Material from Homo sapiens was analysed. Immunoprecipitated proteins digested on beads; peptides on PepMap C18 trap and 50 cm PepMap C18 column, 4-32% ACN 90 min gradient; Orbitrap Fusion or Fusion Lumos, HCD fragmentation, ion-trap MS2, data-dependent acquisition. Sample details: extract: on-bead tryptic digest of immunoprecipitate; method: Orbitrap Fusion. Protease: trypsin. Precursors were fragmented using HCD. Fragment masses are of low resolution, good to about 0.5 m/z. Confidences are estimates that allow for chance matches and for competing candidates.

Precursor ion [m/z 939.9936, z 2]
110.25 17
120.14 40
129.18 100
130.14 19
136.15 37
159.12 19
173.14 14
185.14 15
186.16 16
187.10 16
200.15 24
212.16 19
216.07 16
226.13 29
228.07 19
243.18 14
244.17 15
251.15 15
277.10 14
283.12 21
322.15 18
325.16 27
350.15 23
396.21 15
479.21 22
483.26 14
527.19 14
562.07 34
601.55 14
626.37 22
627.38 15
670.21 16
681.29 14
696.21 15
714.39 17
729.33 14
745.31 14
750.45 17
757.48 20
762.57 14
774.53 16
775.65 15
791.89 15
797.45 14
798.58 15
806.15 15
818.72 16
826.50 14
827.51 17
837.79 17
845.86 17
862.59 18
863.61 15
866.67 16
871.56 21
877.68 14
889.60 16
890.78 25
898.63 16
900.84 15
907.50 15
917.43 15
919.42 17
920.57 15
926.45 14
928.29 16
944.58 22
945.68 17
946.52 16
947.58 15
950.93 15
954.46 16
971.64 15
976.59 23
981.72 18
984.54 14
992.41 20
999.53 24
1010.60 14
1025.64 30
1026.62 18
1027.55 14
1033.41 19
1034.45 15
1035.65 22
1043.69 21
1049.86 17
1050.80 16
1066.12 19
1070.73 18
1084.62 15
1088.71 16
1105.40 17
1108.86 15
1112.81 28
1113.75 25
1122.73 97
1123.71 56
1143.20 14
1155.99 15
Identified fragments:
* 601.55 = y5
* 714.39 = y6 +L
* 827.51 = y7 +I
* 1025.64 = y9 +PT
* 1122.73 = y10 +P
* 562.07 = y10^2
* 350.15 = b2 +YW
* 479.21 = b3 +E
* 626.37 = b4 +M[Oxidation]
* 129.18 = y1-18
* 243.18 = y2-17
* 322.15 = a2
* 729.33 = a5
* 159.12 = W immonium
* 1026.62 = y9 iso1
* 1123.71 = y10 iso1
Peptide: YWEM[Oxidation]MPPTILIDLLK (likely); alternatively YWEMM[Oxidation]PPTILIDLLK (long shot)
Protein match: Condensin-2 complex subunit G2 (NCAPG2, Q86XI2)
Position in protein: 407-421
Measured neutral mass: 1877.973 Da